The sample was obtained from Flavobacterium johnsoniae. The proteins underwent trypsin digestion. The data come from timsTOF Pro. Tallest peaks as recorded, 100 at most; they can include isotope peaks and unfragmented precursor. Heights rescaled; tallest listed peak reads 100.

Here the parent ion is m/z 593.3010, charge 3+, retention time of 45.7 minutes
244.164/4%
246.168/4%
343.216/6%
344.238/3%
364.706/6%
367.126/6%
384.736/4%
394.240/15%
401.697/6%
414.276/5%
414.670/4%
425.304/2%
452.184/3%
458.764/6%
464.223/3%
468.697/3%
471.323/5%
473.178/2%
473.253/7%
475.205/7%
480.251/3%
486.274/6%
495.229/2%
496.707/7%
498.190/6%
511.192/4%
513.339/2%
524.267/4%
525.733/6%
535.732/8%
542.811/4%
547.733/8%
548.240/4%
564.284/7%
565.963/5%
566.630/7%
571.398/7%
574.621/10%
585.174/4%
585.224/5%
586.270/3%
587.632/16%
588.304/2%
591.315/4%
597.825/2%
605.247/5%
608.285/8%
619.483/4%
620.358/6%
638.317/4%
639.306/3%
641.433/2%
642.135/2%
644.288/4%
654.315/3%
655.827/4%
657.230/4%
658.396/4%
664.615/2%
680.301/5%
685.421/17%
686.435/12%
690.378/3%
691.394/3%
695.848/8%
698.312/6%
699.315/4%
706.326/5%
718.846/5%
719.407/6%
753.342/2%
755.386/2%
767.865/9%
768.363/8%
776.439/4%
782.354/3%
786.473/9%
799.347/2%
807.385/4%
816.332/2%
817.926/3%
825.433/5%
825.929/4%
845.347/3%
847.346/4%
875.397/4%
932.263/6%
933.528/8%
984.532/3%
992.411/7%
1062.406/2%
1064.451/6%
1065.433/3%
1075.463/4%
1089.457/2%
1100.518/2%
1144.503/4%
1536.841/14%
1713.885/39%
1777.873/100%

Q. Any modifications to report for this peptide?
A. Yes, the peptide is modified: oxidation on M8.

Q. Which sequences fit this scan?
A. GSDTHSLM(+15.99)FTDVKVPK, 99%

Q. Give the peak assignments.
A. 244.16: y2; 343.22: y6 2+; 384.74: y7-H2O 2+; 458.76: y8-NH3 2+; 471.32: y4; 496.71: b9 2+; 498.19: b5; 585.22: b6; 587.63: precursor-NH3 3+; 680.30: b7-H2O; 685.42: y6; 698.31: b7; 699.32: b7 isotope; 767.87: b14 2+; 768.36: b14 2+ isotope; 786.47: y7; 807.39: b15-H2O 2+; 845.35: b8; 933.53: y8; 992.41: b9; 1075.46: b10-H2O; 1777.87: precursor

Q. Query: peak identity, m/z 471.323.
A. The peak at m/z 471.323 belongs to y4, i.e. the last 4 residues (KVPK), charge 1+.

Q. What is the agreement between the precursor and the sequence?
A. The error is +5.4 ppm, given a calculated m/z of 593.2978.

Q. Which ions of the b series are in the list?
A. b5, b6, b7, b8, b9 and b14.